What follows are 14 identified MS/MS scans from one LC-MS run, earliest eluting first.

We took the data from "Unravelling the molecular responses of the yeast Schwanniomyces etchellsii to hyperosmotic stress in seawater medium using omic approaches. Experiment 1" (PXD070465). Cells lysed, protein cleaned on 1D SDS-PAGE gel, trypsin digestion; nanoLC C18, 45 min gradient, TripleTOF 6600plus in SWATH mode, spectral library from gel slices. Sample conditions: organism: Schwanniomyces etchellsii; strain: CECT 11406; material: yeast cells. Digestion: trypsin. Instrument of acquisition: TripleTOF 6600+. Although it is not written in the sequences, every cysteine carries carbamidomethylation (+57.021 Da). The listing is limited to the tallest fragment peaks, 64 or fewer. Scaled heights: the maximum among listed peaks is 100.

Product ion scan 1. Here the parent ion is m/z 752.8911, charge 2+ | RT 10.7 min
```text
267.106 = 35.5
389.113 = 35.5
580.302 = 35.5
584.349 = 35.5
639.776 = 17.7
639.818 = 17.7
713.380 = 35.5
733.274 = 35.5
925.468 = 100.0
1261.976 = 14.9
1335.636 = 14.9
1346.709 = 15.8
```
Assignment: IISEHPDEPNVVR
Probability correct: 90%
Other possibilities: -
Molecular formula: C65H105N19O22 | Precursor mass error: -0.3 ppm | Share of listed intensity explained: 57%
Assigned peaks: {"y5": 584.35, "y8": 925.47, "y11^2": 639.82, "b5": 580.30, "int EH": 267.11}

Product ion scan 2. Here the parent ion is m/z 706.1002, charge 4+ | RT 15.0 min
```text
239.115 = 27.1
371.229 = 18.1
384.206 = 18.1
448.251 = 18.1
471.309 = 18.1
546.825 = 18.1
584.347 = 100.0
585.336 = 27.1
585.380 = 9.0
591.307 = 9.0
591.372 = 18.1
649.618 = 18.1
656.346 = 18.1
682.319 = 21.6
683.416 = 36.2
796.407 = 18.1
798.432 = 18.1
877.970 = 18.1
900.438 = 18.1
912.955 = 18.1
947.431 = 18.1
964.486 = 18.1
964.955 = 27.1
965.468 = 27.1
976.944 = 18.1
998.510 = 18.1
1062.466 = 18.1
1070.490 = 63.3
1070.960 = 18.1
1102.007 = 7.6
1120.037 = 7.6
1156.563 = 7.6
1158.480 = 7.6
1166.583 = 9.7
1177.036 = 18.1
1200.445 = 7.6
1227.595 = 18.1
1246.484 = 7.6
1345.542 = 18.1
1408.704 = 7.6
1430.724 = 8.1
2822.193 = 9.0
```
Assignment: THKGEEIVEDANRQSEEADVNVVPR
Probability correct: 90%
Other possibilities: -
Molecular formula: C116H189N37O45 | Precursor mass error: +2.8 ppm | Share of listed intensity explained: 29%
Assigned peaks: {"y5": 584.35, "y6": 683.42, "y7": 798.43, "y9": 998.51, "b2": 239.12, "b6": 682.32, "b17^2": 976.94}

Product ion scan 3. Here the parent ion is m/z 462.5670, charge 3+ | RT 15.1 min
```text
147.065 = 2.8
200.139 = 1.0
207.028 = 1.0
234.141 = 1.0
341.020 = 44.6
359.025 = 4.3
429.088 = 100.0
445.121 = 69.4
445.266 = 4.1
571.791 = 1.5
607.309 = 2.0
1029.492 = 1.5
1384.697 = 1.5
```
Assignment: ATAIDTIVHDDSK
Probability correct: 90%
Other possibilities: -
Molecular formula: C58H96N16O23 | Precursor mass error: -3.1 ppm | Share of listed intensity explained: 3%
Assigned peaks: {"y2": 234.14, "y9": 1029.49, "y10^2": 571.79, "y11^2": 607.31}

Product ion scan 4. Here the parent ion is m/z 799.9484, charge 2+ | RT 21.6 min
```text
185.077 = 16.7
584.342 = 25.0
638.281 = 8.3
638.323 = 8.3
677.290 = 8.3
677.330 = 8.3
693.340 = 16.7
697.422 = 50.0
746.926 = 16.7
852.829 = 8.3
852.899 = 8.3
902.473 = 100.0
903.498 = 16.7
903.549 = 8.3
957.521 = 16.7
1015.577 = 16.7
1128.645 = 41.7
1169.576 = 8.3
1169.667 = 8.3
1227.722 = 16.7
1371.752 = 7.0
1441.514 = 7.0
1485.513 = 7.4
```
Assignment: AGDKVLLPSFGGNPVK
Probability correct: 90%
Other possibilities: -
Molecular formula: C73H119N19O21 | Precursor mass error: -0.3 ppm | Share of listed intensity explained: 58%
Assigned peaks: {"y9": 902.47, "y10": 1015.58, "y11": 1128.65, "y12": 1227.72, "b6": 584.34, "b7": 697.42}

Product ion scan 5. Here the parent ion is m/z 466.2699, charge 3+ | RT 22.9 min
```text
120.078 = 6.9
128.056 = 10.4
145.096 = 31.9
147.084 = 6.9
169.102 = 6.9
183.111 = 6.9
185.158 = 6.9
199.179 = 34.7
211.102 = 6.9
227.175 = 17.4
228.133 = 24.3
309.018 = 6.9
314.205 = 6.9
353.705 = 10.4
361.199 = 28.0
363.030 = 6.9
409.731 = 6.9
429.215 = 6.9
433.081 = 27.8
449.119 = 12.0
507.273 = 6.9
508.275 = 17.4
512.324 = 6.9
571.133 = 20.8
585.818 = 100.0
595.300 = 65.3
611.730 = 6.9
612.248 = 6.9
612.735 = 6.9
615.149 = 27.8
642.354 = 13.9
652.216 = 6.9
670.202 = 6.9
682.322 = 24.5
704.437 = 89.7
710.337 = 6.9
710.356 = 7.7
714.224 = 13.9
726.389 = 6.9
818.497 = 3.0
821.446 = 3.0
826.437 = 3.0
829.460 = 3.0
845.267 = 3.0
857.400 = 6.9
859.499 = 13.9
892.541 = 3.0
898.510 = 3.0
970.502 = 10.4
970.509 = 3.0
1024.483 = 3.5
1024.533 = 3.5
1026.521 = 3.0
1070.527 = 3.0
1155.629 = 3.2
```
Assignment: LISILFHGAPGSGK
Probability correct: 90%
Other possibilities: -
Molecular formula: C65H105N17O17 | Precursor mass error: +0.3 ppm | Share of listed intensity explained: 25%
Assigned peaks: {"y8": 710.36, "y9^2": 429.22, "y10": 970.51, "y12^2": 585.82, "y13^2": 642.35, "b2": 227.18, "b3": 314.21, "a2": 199.18, "F immonium": 120.08}

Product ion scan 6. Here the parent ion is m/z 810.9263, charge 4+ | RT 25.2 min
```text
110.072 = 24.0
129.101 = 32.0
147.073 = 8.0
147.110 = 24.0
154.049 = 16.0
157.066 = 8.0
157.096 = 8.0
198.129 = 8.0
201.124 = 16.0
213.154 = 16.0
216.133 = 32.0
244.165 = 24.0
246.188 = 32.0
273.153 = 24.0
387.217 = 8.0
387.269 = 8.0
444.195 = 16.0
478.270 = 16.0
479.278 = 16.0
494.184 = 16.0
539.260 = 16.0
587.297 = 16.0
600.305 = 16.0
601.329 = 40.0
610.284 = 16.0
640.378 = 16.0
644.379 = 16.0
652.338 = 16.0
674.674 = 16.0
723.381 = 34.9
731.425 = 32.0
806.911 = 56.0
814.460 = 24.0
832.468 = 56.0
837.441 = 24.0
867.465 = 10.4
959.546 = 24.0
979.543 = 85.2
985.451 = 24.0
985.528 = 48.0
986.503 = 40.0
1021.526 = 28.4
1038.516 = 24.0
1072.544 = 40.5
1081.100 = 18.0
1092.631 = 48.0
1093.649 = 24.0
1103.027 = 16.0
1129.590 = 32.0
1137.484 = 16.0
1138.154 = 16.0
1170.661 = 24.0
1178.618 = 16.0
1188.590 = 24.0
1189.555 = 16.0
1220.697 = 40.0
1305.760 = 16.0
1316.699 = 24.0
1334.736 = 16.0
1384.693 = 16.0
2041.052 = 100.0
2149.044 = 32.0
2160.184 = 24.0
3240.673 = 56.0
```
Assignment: KGDTHAIYVSKPTWANHNQIFTSLGLDVK
Probability correct: 90%
Other possibilities: -
Molecular formula: C147H226N40O43 | Precursor mass error: +1.0 ppm | Share of listed intensity explained: 52%
Assigned peaks: {"y1": 147.11, "y7": 731.43, "y8": 832.47, "y9": 979.54, "y10": 1092.63, "y11": 1220.70, "y12": 1334.74, "y18": 2041.05, "b5": 539.26, "b6": 610.28, "b7": 723.38, "b9": 985.53, "b10": 1072.54, "b19": 2149.04, "b22^3": 837.44, "y1-H2O": 129.10, "y8-H2O": 814.46, "y12-H2O": 1316.70, "a3": 273.15, "prec": 3240.67, "int SL": 201.12, "int SK": 216.13, "int YVSK": 478.27, "H immonium": 110.07}

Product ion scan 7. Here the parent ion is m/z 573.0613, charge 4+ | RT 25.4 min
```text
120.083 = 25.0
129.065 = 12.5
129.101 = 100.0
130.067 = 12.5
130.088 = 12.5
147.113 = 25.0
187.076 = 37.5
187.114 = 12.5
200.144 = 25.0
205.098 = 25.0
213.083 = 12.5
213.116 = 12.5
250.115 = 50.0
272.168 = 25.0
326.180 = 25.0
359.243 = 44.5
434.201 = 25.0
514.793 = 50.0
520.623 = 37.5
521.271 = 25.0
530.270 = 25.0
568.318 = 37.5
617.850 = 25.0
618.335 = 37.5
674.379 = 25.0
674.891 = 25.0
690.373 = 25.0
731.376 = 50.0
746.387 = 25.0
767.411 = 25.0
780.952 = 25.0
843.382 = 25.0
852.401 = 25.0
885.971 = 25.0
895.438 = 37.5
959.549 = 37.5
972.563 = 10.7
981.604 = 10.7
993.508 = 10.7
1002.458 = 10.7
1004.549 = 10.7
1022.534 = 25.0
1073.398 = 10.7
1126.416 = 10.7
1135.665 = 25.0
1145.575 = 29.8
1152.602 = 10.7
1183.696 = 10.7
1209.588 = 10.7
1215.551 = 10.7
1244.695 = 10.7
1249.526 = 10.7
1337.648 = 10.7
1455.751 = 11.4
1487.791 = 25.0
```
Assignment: LKNYPDPNIVLKEYGADALR
Probability correct: 90%
Other possibilities: -
Molecular formula: C104H165N27O31 | Precursor mass error: -0.2 ppm | Share of listed intensity explained: 17%
Assigned peaks: {"y3": 359.24, "y9": 1022.53, "y10^2": 568.32, "y11^2": 617.85, "y12^2": 674.38, "y16^2": 885.97, "b6": 731.38}

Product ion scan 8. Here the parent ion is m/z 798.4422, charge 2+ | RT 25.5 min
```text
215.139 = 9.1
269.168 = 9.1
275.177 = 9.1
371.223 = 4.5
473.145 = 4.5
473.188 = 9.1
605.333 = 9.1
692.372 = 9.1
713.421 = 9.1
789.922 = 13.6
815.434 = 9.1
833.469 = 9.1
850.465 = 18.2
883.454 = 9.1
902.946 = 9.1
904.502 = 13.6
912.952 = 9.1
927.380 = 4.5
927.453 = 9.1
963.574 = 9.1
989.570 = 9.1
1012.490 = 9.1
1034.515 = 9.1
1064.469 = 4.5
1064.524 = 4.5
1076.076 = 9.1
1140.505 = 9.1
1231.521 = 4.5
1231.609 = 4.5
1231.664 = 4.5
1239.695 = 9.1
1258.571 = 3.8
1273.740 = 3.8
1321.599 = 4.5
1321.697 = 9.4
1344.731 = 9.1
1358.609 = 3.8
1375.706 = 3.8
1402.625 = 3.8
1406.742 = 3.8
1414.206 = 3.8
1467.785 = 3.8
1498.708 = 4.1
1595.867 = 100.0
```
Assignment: DIQYLLHEPVLQK
Probability correct: 90%
Other possibilities: -
Molecular formula: C74H118N18O21 | Precursor mass error: -1.3 ppm | Share of listed intensity explained: 43%
Assigned peaks: {"y6": 713.42, "y7": 850.47, "y10": 1239.70, "b7": 883.45, "b8": 1012.49, "b11": 1321.70, "y3-NH3": 371.22, "prec-NH3^2": 789.92, "prec": 1595.87}

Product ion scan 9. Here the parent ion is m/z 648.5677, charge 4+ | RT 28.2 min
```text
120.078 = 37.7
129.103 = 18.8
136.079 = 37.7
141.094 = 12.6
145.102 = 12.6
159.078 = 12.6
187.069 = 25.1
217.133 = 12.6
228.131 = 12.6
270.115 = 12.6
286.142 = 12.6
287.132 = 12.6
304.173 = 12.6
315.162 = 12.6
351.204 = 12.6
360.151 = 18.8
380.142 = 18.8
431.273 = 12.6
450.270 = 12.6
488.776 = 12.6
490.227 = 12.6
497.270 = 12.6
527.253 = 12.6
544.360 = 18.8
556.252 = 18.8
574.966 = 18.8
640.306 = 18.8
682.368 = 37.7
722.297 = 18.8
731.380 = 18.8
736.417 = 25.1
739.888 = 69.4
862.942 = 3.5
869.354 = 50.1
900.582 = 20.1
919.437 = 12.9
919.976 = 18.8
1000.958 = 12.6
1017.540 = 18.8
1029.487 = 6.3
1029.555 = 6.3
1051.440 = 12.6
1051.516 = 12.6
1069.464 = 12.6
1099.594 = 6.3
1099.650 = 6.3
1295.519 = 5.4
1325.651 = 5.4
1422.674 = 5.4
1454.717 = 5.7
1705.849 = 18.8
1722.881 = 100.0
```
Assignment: FGVGETYDPFDFSNDKLDIQKR
Probability correct: 90%
Other possibilities: -
Molecular formula: C117H171N29O38 | Precursor mass error: +3.0 ppm | Share of listed intensity explained: 44%
Assigned peaks: {"y3": 431.27, "y4": 544.36, "y11^2": 682.37, "y12^2": 739.89, "y14": 1722.88, "y14^3": 574.97, "y17^2": 1051.52, "b5": 490.23, "b8": 869.35, "y12-NH3^2": 731.38, "y14-NH3": 1705.85, "int VGE": 286.14, "F immonium": 120.08}

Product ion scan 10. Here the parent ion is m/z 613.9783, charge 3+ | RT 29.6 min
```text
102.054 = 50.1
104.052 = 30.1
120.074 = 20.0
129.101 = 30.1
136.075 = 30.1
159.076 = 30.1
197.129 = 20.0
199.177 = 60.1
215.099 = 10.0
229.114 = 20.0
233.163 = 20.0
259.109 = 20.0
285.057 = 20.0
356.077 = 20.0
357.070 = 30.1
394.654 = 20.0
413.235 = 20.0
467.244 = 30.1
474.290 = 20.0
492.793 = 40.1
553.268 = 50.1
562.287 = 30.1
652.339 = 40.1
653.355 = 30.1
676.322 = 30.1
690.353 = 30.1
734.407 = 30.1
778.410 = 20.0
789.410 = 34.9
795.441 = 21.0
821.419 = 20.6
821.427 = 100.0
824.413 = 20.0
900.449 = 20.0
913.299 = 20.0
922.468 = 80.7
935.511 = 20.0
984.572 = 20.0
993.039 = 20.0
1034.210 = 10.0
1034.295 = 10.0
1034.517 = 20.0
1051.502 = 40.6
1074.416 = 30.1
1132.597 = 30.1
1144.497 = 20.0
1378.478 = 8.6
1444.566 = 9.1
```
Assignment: IIDGYQVETPDYWLK
Probability correct: 90%
Other possibilities: -
Molecular formula: C87H126N18O26 | Precursor mass error: +2.2 ppm | Share of listed intensity explained: 31%
Assigned peaks: {"y6": 821.42, "y7": 922.47, "y8": 1051.50, "b5": 562.29, "b6": 690.35, "b7": 789.41, "y1-H2O": 129.10, "b8-H2O": 900.45, "a2": 199.18, "E immonium": 102.05, "Y immonium": 136.08}

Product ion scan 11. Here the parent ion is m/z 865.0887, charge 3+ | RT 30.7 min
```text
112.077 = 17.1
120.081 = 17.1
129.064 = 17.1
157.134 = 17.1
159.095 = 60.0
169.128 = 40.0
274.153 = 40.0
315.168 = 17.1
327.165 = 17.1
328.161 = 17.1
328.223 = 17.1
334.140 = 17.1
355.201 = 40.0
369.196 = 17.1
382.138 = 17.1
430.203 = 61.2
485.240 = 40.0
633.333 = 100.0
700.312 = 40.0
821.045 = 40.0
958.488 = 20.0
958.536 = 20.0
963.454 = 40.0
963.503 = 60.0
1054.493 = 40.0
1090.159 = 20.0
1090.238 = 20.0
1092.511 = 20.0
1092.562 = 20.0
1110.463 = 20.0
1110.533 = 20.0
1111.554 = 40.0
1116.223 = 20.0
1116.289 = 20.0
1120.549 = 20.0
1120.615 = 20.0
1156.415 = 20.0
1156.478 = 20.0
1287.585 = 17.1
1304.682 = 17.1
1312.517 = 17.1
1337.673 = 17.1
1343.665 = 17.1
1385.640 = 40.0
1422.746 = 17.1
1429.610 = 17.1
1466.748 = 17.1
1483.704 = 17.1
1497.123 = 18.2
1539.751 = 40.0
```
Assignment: SAPVPSAQTSQPGFQFGSWGQFGPK
Probability correct: 90%
Other possibilities: -
Molecular formula: C119H169N31O35 | Precursor mass error: +1.7 ppm | Share of listed intensity explained: 30%
Assigned peaks: {"y6": 633.33, "y9": 963.45, "y10": 1110.53, "y12": 1385.64, "y14": 1539.75, "b4": 355.20, "b15": 1483.70, "y10-H2O": 1092.51, "b14-H2O": 1337.67, "int QPGF": 430.20, "F immonium": 120.08}

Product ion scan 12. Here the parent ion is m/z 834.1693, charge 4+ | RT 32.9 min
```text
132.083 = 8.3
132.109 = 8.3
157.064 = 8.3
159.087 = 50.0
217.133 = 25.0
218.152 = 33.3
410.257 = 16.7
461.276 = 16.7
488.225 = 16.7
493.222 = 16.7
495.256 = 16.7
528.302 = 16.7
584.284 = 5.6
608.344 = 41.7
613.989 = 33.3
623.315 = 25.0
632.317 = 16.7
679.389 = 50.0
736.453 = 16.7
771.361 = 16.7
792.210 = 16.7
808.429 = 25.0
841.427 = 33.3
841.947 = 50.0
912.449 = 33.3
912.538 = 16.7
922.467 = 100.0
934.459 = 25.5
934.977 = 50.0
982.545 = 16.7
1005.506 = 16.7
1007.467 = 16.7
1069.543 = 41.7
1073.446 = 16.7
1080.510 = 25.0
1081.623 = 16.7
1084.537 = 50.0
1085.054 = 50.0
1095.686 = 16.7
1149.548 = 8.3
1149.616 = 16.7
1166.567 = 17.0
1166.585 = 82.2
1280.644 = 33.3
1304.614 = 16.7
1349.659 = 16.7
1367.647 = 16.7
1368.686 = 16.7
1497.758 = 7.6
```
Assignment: SPNTLKVELIHDGNYWVSNPFNEAFTAAAK
Probability correct: 90%
Other possibilities: -
Molecular formula: C152H225N39O46 | Precursor mass error: +0.5 ppm | Share of listed intensity explained: 49%
Assigned peaks: {"y2": 218.15, "y5": 461.28, "y6": 608.34, "y7": 679.39, "y8": 808.43, "y9": 922.47, "y10": 1069.54, "y11": 1166.59, "y12": 1280.64, "y13": 1367.65, "b9": 982.55, "b15^2": 841.43, "b16^2": 934.46, "b16^3": 623.32, "b19^2": 1084.54, "y11-NH3": 1149.55, "y13-H2O": 1349.66, "b5-H2O": 495.26}

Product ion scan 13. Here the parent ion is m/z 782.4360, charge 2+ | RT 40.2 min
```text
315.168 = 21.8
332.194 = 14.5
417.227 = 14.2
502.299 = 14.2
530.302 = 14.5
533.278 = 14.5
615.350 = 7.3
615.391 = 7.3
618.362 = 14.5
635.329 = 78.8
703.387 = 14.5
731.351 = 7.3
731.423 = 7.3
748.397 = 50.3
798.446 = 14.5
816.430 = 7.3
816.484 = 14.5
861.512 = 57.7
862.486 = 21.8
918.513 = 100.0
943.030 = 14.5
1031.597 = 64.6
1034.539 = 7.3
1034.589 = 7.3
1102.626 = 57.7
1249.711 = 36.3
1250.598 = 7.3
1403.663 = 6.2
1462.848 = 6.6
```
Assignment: GGSLFALGLIFAGQGR
Probability correct: 99%
Other possibilities: -
Molecular formula: C72H114N20O19 | Precursor mass error: +0.3 ppm | Share of listed intensity explained: 66%
Assigned peaks: {"y4": 417.23, "y6": 635.33, "y7": 748.40, "y9": 918.51, "y10": 1031.60, "y11": 1102.63, "y12": 1249.71, "b4": 315.17, "b6": 533.28, "b8": 703.39, "b9-H2O": 798.45}

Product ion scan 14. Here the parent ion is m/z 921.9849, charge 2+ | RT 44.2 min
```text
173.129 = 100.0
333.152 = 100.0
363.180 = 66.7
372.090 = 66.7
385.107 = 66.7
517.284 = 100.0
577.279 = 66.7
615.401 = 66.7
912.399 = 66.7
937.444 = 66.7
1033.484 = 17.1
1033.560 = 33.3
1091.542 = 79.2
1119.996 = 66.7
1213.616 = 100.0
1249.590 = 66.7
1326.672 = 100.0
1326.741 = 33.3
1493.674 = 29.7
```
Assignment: FNAIALYLDVADNLYK
Probability correct: 90%
Other possibilities: -
Molecular formula: C87H131N19O25 | Precursor mass error: -0.6 ppm | Share of listed intensity explained: 36%
Assigned peaks: {"y8": 937.44, "y10": 1213.62, "y11": 1326.67, "b3": 333.15, "b5": 517.28}